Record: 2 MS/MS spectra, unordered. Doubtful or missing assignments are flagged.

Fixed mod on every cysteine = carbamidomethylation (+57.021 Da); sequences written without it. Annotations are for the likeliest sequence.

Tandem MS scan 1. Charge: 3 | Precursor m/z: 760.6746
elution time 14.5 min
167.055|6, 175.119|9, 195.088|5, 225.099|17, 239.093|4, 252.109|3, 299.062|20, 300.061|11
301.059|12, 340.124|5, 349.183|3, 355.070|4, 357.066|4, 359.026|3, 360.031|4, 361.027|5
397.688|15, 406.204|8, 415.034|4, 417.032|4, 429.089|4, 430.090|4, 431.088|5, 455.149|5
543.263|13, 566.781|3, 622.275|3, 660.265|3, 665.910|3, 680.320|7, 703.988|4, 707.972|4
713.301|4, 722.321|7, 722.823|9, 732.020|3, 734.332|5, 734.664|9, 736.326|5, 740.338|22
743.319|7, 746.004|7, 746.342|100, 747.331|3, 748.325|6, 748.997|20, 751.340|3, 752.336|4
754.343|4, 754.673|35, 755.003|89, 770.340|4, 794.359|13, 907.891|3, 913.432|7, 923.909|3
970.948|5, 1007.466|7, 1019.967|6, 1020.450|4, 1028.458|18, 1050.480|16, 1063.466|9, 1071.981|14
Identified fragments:
| m/z | ion |
|---|---|
| 175.12 | y1+ |
| 195.09 | int HG |
| 225.10 | b2+ |
| 252.11 | int NH |
| 340.12 | b3+ |
| 349.18 | y3+ |
| 397.69 | y7++ |
| 406.20 | y4+ |
| 455.15 | b4+ |
| 543.26 | y5+ |
| 680.32 | y6+ |
| 754.67 | precursor-H2O+++ |
| 755.00 | precursor-NH3+++ |
| 794.36 | y7+ |
| 913.43 | y17++ |
| 970.95 | y18++ |
| 1019.97 | y19-NH3++ |
| 1028.46 | y19++ |
| 1063.47 | y20-NH3++ |
| 1071.98 | y20++ |
Leading candidate: HSDDSERLSGSASR[+0.9840]NHHGSSR (prob. 0.50); HSDDSERLSGSASRN[+0.9840]HHGSSR (prob. 0.35); anything else (prob. 0.15)
Measured neutral mass: 2279.002 Da

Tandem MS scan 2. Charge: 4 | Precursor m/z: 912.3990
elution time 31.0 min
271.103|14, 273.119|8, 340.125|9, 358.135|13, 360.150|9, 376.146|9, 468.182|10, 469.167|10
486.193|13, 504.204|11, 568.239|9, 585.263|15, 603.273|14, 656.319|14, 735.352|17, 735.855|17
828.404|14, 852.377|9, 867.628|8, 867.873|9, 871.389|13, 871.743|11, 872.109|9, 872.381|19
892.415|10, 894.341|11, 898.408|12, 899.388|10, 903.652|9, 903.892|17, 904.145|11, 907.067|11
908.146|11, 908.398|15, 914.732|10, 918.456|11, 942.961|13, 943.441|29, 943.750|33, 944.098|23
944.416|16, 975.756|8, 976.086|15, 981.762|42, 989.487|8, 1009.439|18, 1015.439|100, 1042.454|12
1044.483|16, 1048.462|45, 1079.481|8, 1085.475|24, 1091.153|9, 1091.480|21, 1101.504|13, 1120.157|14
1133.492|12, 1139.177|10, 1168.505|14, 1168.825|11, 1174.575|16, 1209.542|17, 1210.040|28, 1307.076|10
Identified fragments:
| m/z | ion |
|---|---|
| 271.10 | b4-H2O+ |
| 273.12 | int GSQ |
| 358.14 | b5-H2O+ |
| 360.15 | int SGSQ |
| 376.15 | b5+ |
| 469.17 | int HSED |
| 486.19 | b6-H2O+ |
| 504.20 | b6+ |
| 585.26 | b7-H2O+ |
| 603.27 | b7+ |
| 656.32 | y12++ |
| 735.35 | y14++ |
| 735.86 | y14++ isotope |
| 828.40 | y16++ |
| 852.38 | y24+++ |
| 871.39 | y25+++ |
| 918.46 | y8+ |
| 942.96 | y18++ |
| 989.49 | y9+ |
| 1101.50 | y21++ |
| 1174.58 | y11+ |
| 1209.54 | y23++ |
| 1210.04 | y23++ isotope |
Leading candidate: GSSGSQVTNSEGHSEDSDTQSVSAHGQAGPHQQSHK at M+1 (prob. 0.60); GSSGSQVTN[+0.9840]SEGHSEDSDTQSVSAHGQAGPHQQSHK (prob. 0.25); anything else (prob. 0.15)
Measured neutral mass: 3645.567 Da (M+1 peak)

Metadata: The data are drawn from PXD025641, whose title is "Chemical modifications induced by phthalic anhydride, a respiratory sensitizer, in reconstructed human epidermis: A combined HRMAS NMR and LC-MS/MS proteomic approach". The sample under study is from Homo sapiens. Conditions of this sample: material: reconstructed human epidermis. The proteins underwent trypsin digestion. Tandem mass spectra were obtained on Q Exactive HF.